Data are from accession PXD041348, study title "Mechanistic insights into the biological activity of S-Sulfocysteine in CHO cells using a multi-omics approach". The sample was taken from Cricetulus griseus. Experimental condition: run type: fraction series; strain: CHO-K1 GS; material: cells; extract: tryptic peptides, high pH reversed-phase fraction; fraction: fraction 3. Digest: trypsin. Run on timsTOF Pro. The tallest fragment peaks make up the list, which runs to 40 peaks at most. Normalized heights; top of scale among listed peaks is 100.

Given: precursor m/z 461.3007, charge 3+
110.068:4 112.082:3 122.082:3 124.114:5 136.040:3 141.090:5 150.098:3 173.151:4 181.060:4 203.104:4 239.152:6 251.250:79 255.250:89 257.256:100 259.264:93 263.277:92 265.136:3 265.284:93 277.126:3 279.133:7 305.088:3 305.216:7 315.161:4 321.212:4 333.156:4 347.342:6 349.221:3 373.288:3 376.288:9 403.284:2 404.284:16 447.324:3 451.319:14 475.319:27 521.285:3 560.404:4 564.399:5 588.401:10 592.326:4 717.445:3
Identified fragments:
  451.32 y(1)
  564.40 y(2)
  404.28 b(1)
  475.32 b(2)
  588.40 b(3)
  717.45 b(4)
  376.29 a(1)
  447.32 a(2)
  560.40 a(3)
  305.22 intact tag
Best candidate: [+304.2071]-VALETLK[+304.2071] (90%)
Modified residues: a TMTpro tag on the N-terminus and a TMTpro tag on K7; Precursor error: -2.5 ppm; Explained intensity: 13%; Bond coverage: 6 of 6; Protein's organism: Cricetulus griseus